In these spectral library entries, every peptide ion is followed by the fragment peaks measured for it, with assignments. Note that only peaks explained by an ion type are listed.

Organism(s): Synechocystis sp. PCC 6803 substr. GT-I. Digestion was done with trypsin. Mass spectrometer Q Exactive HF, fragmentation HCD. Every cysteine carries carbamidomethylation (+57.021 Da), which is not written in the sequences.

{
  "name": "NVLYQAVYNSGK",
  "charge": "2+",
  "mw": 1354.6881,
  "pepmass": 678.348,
  "peak_list": [[101.07,0.03,"immonium Q"],[129.10,0.02,"y1-H2O"],[136.08,0.11,"immonium Y"],[186.12,1.00,"a2"],[200.10,0.02,"internal QA"],[204.13,0.05,"y2"],[214.12,0.74,"b2"],[249.16,0.10,"internal LY-CO"],[277.15,0.04,"internal LY"],[278.11,0.03,"internal YN"],[291.17,0.08,"y3"],[292.13,0.05,"internal YQ"],[299.17,0.02,"internal QAV"],[299.21,0.03,"a3"],[309.19,0.03,"b3-H2O"],[310.18,0.02,"b3-NH3"],[327.20,0.36,"b3"],[363.17,0.04,"internal YQA"],[388.18,0.02,"y4-NH3"],[405.21,0.17,"y4"],[424.72,0.03,"y8-H2O++"],[462.23,0.04,"internal YQAV"],[476.25,0.04,"internal LYQA"],[490.27,0.03,"b4"],[551.25,0.04,"y5-NH3"],[568.27,0.30,"y5"],[667.34,0.16,"y6"],[689.36,0.02,"b6"],[738.38,0.29,"y7"],[848.42,0.04,"y8-H2O"],[849.41,0.14,"y8-NH3"],[866.44,0.22,"y8"],[1012.47,0.03,"y9-NH3"],[1029.50,0.42,"y9"],[1125.56,0.03,"y10-NH3"],[1142.58,0.34,"y10"]]
}
Certainty: very high

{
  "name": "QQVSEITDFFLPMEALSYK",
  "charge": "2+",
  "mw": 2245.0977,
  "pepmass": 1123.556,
  "peak_list": [[240.10,0.25,"b2-NH3"],[257.12,0.28,"b2"],[338.18,0.15,"b3-H2O"],[339.17,0.30,"b3-NH3"],[356.19,0.17,"b3"],[397.21,0.13,"y3"],[581.33,0.14,"y5"],[938.47,1.00,"y8"],[1051.55,0.29,"y9"],[1114.56,0.23,"precursor-H2O++"],[1198.61,0.25,"y10"],[1345.69,0.25,"y11"],[1460.72,0.20,"y12"],[1561.76,0.52,"y13"],[1674.86,0.20,"y14"],[1890.92,0.22,"y16"]]
}
Certainty: very high

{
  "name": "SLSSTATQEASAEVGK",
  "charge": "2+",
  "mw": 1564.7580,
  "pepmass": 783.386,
  "peak_list": [[129.10,0.08,"y1-H2O"],[147.11,0.07,"y1"],[173.13,1.00,"a2"],[186.12,0.06,"y2-H2O"],[201.12,0.69,"b2"],[204.13,0.42,"y2"],[240.10,0.06,"internal QE-H2O"],[258.11,0.18,"internal QE"],[270.14,0.13,"b3-H2O"],[288.16,0.25,"b3"],[303.20,0.28,"y3"],[329.15,0.12,"internal QEA"],[357.18,0.12,"b4-H2O"],[359.16,0.05,"internal TQE"],[430.19,0.06,"internal ATQE"],[432.25,0.17,"y4"],[458.23,0.11,"b5-H2O"],[503.28,0.15,"y5"],[529.26,0.06,"b6-H2O"],[587.29,0.15,"y12-H2O++"],[590.31,0.28,"y6"],[661.35,0.33,"y7"],[674.32,0.07,"y14-H2O++"],[772.38,0.05,"y8-H2O"],[790.39,0.36,"y8"],[901.43,0.14,"y9-NH3"],[918.45,0.33,"y9"],[1019.50,0.84,"y10"],[1072.52,0.07,"y11-H2O"],[1090.54,0.49,"y11"],[1191.58,0.29,"y12"],[1278.62,0.24,"y13"],[1347.64,0.05,"y14-H2O"],[1365.65,0.35,"y14"]]
}
Certainty: very high

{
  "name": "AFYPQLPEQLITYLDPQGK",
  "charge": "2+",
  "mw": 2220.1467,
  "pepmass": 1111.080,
  "peak_list": [[191.12,0.07,"a2"],[198.12,0.06,"internal PQ-CO"],[204.13,0.05,"y2"],[219.11,0.13,"b2"],[226.12,0.74,"internal PQ"],[339.20,0.46,"internal PQL"],[341.15,0.07,"internal DPQ"],[355.16,0.07,"internal PEQ"],[382.18,0.06,"b3"],[389.18,0.07,"internal YPQ"],[429.25,0.60,"y4"],[468.24,0.10,"internal QLPE"],[502.27,0.07,"internal YPQL"],[544.27,0.14,"y5"],[581.33,0.10,"internal PEQLI"],[607.29,0.06,"b5"],[657.36,0.10,"y6"],[692.38,0.10,"a6"],[720.37,0.17,"b6"],[807.94,0.07,"y14++"],[820.42,0.12,"y7"],[920.50,0.19,"y16++"],[921.47,0.24,"y8"],[1002.03,0.05,"y17++"],[1002.53,0.07,"y17++ isotope"],[1034.55,0.12,"y9"],[1147.63,0.08,"y10"],[1275.70,0.05,"y11"],[1501.79,1.00,"y13"],[1614.88,0.13,"y14"],[1839.99,0.11,"y16"]]
}
Certainty: very high